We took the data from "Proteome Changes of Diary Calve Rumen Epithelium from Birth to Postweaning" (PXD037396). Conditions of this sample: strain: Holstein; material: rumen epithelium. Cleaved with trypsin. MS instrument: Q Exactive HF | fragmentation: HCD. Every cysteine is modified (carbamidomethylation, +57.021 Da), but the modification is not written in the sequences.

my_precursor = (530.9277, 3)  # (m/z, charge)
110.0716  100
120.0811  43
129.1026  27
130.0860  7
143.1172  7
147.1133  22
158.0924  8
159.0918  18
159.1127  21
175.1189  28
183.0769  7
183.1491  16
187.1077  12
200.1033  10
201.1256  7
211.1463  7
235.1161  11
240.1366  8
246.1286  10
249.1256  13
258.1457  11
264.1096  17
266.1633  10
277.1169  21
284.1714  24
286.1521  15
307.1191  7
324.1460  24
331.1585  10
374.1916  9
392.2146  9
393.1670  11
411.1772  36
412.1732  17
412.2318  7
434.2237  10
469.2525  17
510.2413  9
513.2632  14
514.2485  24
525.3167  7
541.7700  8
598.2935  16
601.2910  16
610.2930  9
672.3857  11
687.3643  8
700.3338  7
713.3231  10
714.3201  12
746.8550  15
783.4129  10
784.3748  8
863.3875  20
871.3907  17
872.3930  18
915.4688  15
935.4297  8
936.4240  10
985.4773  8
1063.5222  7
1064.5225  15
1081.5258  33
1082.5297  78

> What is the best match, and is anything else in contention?
VSWHPLSADEGQHK - secure, 99%

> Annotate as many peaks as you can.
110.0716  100 Imm-H
120.0811  43 none
129.1026  27 y1-H2O
130.0860  7 y1-NH3
143.1172  7 none
147.1133  22 y1
158.0924  8 none
159.0918  18 Imm-W
159.1127  21 a2
175.1189  28 none
183.0769  7 none
183.1491  16 none
187.1077  12 b2
200.1033  10 none
201.1256  7 none
211.1463  7 none
235.1161  11 none
240.1366  8 none
246.1286  10 none
249.1256  13 none
258.1457  11 none
264.1096  17 none
266.1633  10 y2-H2O
277.1169  21 none
284.1714  24 y2
286.1521  15 none
307.1191  7 none
324.1460  24 none
331.1585  10 none
374.1916  9 none
392.2146  9 none
393.1670  11 internal-SWH-H2O
411.1772  36 internal-SWH
412.1732  17 none
412.2318  7 y3
434.2237  10 none
469.2525  17 y4
510.2413  9 b4
513.2632  14 none
514.2485  24 none
525.3167  7 none
541.7700  8 none
598.2935  16 y5
601.2910  16 none
610.2930  9 none
672.3857  11 none
687.3643  8 none
700.3338  7 none
713.3231  10 y6
714.3201  12 b13-NH3²⁺
746.8550  15 none
783.4129  10 none
784.3748  8 none
863.3875  20 none
871.3907  17 y8
872.3930  18 y8 iso1
915.4688  15 none
935.4297  8 none
936.4240  10 none
985.4773  8 none
1063.5222  7 y10-H2O
1064.5225  15 none
1081.5258  33 y10
1082.5297  78 none